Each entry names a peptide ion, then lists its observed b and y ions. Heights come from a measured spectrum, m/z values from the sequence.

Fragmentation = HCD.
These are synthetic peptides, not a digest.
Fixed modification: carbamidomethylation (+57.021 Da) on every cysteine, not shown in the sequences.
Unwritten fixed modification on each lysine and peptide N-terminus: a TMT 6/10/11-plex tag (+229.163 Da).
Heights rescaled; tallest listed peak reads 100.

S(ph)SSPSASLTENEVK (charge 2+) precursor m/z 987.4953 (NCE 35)
> 376.276 ... 100 = y1
> 397.169 ... 25 = b1
> 475.344 ... 53 = y2
> 484.201 ... 3 = b2
> 571.233 ... 7 = b3
> 604.387 ... 17 = y3
> 702.383 ... 5 = y11²⁺
> 718.430 ... 35 = y4
> 755.317 ... 3 = b5
> 826.355 ... 3 = b6
> 847.472 ... 17 = y5
> 913.387 ... 1 = b7
> 948.520 ... 30 = y6
> 1061.604 ... 12 = y7
> 1148.636 ... 17 = y8
> 1219.673 ... 8 = y9
> 1306.705 ... 5 = y10
> 1403.758 ... 28 = y11
> 1490.790 ... 7 = y12
> 1499.646 ... 2 = b12
> 1577.822 ... 6 = y13
> 1598.715 ... 1 = b13

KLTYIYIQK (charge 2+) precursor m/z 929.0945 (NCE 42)
> 376.276 ... 75 = y1
> 482.815 ... 32 = b4²⁺
> 504.334 ... 46 = y2
> 539.357 ... 17 = b5²⁺
> 587.428 ... 100 = b1
> 617.418 ... 29 = y3
> 620.889 ... 9 = b6²⁺
> 700.512 ... 42 = b2
> 780.482 ... 30 = y4
> 801.560 ... 43 = b3
> 893.566 ... 14 = y5
> 964.623 ... 54 = b4
> 1056.629 ... 8 = y6
> 1077.707 ... 46 = b5
> 1240.771 ... 31 = b6
> 1270.761 ... 5 = y8
> 1353.855 ... 7 = b7

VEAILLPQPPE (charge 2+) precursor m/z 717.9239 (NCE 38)
> 148.060 ... 1 = y1
> 245.113 ... 61 = y2
> 329.239 ... 5 = b1
> 342.166 ... 100 = y3
> 458.281 ... 9 = b2
> 529.318 ... 26 = b3
> 642.402 ... 44 = b4
> 755.486 ... 53 = b5
> 868.570 ... 28 = b6
> 1093.682 ... 2 = b8